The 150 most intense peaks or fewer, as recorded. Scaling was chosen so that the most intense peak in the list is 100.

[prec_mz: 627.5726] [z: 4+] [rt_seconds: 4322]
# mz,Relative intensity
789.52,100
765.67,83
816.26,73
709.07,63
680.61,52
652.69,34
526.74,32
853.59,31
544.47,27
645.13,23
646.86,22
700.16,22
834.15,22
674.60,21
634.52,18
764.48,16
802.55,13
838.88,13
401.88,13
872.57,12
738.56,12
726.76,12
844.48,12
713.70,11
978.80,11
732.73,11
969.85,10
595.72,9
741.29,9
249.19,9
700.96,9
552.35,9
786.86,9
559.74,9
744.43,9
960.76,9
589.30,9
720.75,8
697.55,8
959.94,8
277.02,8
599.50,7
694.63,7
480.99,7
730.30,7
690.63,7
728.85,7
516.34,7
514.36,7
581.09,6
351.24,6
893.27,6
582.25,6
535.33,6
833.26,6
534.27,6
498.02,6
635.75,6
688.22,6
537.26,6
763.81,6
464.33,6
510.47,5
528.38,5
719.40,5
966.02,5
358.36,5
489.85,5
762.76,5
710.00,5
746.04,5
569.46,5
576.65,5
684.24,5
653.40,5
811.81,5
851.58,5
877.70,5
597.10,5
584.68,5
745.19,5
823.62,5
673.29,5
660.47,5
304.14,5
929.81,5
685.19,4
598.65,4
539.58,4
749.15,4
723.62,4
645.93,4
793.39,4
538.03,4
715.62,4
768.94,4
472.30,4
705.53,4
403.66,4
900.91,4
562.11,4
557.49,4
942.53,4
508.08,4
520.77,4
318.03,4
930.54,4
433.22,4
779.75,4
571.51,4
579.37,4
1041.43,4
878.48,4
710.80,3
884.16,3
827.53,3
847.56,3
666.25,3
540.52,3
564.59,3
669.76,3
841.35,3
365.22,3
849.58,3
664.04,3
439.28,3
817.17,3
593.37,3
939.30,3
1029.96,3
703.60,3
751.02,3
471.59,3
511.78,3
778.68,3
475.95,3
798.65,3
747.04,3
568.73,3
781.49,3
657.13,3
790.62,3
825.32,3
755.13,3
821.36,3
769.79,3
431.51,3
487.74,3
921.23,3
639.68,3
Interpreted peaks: 634.52 (y6); 705.53 (y7 +A); 802.55 (y8 +P); 401.88 (y8(2+)); 645.13 (y12(2+)); 709.07 (y13(2+) +Q); 765.67 (y14(2+) +I); 816.26 (y15(2+) +T); 872.57 (y16(2+) +L); 978.80 (y18(2+) +PD); 652.69 (y18(3+)); 552.35 (b5); 764.48 (b7 +PD); 853.59 (b15(2+)); 700.16 (y13-H2O(2+)); 969.85 (y18-H2O(2+)); 844.48 (b15-H2O(2+)); 249.19 (a2)
Proposed peptide: LYSSTPDLTIQFHSDPAGLIFGK
Confidence: 99%
Molecular formula: C116H175N27O35
Monoisotopic mass: 2506.2744 Da
Cleavages seen: 9 of 22
Precursor neutral mass: 2506.261 Da
Order not fixed by the main ion series: L1-T5, P6-D7, F12-D15, G18-K23

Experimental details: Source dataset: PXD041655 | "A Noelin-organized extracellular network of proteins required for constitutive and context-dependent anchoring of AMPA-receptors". The study's record names Mus musculus and Rattus norvegicus. Experimental condition: method: Orbitrap Elite, nanoLC-MS/MS, CID top-10, positive; genotype: wild type; treatment: affinity purification with anti-His-tag antibody. Digestion was done with trypsin. Fragmentation was carried out by CID. Expect fragment mass errors of up to 0.5 m/z.